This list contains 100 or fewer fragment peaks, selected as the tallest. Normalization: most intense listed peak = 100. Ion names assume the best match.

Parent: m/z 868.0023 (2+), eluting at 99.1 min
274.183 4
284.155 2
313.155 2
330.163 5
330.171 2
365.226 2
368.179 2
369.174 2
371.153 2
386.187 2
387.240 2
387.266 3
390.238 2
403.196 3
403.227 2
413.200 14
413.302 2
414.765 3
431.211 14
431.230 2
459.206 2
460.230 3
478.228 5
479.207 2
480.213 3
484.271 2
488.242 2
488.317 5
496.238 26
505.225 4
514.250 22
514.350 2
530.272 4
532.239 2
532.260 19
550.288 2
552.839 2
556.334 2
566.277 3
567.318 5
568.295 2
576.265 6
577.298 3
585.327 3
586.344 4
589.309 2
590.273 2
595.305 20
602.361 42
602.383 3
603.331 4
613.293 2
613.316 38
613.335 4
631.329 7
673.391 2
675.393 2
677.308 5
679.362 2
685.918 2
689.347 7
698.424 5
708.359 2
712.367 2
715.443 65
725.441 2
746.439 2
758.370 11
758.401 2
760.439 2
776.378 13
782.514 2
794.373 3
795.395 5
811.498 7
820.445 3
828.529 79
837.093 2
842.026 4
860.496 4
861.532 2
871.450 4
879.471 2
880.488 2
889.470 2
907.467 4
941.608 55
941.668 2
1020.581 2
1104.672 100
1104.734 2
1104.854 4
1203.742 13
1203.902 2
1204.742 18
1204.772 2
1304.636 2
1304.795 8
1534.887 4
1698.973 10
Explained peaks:
y2	274.18
y3	387.27
y4	488.32
y5	602.36
y6	715.44
y7	828.53
y7++	414.77
y8	941.61
y9	1104.67
y9++	552.84
y10	1203.74
y10++	602.38
y11	1304.80
y13	1534.89
b3	330.16
b4	431.21
b5	532.26
b6	631.33
b8	907.47
b9	1020.58
y5-NH3	585.33
y6-NH3	698.42
y7-NH3	811.50
b4-H2O	413.20
b5-H2O	514.25
b6-H2O	613.32
b7-H2O	776.38
b8-H2O	889.47
a6	603.33
internal YIL	390.24
y10 13C	1204.74
Hits:
1. TVETTVYILLNTLVR, 0.99
Modifications: none
Formula: C79H135N19O24
Calculated monoisotopic mass: 1733.9927 Da
Error: -1.5 ppm
Bond coverage: 12 of 14
Precursor neutral mass: 1733.990 Da

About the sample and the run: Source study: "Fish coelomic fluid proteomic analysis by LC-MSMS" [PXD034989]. The proteins had been digested by trypsin. Which instrument? timsTOF Pro.